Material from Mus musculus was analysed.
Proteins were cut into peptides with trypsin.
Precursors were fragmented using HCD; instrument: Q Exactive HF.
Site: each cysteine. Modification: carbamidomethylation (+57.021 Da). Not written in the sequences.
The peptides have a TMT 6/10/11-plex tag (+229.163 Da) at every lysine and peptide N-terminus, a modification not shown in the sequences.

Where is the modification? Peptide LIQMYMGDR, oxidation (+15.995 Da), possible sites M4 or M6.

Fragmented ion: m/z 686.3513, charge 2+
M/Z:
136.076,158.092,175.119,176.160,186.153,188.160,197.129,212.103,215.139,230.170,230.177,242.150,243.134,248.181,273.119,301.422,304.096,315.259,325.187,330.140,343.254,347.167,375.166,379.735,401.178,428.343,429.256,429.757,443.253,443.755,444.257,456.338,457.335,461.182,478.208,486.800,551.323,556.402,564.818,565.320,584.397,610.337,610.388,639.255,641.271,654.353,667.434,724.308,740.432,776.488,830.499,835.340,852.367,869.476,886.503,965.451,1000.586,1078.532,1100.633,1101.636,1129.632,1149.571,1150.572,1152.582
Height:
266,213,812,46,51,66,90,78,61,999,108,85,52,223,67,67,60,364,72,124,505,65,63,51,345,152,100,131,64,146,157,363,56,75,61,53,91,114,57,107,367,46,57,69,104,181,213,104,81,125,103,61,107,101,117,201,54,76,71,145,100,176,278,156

It is M4, and not M6, that fits y4 at 478.208 and y5 at 641.271. Modified at M4: LIQM[+15.9949]YMGDR.

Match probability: 0.99
Peaks accounted for:
175.119: y1
347.167: y3
478.208: y4
641.271: y5
343.254: b1
456.338: b2
584.397: b3
158.092: y1-NH3
273.119: y2-NH3
330.140: y3-NH3
461.182: y4-NH3
724.308: y6-CH4SO
852.367: y7-CH4SO
965.451: y8-CH4SO
667.434: b4-CH4SO
830.499: b5-CH4SO
315.259: a1
428.343: a2
556.402: a3
654.353: precursor-CH4SO^2+
304.096: internal-MGD
136.076: immonium Y
230.170: cleaved tag